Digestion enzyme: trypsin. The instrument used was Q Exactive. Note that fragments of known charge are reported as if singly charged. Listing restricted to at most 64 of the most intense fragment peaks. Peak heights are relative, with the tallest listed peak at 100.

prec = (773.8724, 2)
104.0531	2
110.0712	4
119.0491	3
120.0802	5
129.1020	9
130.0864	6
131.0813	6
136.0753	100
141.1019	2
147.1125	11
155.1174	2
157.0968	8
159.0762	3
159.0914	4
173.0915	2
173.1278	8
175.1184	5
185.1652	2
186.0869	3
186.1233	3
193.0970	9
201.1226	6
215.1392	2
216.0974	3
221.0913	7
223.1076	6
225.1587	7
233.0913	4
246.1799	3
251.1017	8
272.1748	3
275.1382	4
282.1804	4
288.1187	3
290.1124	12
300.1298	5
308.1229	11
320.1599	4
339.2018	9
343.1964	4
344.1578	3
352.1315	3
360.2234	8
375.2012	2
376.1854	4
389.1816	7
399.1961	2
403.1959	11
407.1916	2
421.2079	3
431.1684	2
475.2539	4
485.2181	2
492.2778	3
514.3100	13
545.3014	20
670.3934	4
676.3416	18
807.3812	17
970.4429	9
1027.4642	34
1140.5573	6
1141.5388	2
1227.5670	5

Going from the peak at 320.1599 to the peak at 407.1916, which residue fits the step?
The spacing of 87.0317 matches serine (S), whose residue mass is 87.0320.

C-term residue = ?
Lysine, symbol K.

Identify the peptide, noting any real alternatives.
VGYSLGYMMGQNVK
ID confidence: 99%
Next best: none

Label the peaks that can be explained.
104.0531 -> Imm-M, 129.1020 -> a2, 130.0864 -> y1-NH3, 136.0753 -> Imm-Y, 147.1125 -> y1, 157.0968 -> b2, 173.1278 -> int SL-CO, 186.0869 -> int GQ, 193.0970 -> int GY-CO, 201.1226 -> int SL, 221.0913 -> int GY, 223.1076 -> int YS-CO, 233.0913 -> int YS-H2O, 246.1799 -> y2, 251.1017 -> int YS, 290.1124 -> int GYS-H2O, 300.1298 -> int GQN, 308.1229 -> int GYS, 320.1599 -> b3, 343.1964 -> y3-NH3, 352.1315 -> int GYM, 360.2234 -> y3, 389.1816 -> b4-H2O, 399.1961 -> int GQNV, 407.1916 -> b4, 421.2079 -> int GYSL, 431.1684 -> int MGQN, 545.3014 -> y5, 676.3416 -> y6, 807.3812 -> y7, 970.4429 -> y8, 1027.4642 -> y9, 1140.5573 -> y10, 1227.5670 -> y11

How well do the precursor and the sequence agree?
Theoretical m/z = 773.8733, thus error = -1.1 ppm.

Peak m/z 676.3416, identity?
That peak, m/z 676.3416, is y6: the last 6 residues (MGQNVK), charge 1+.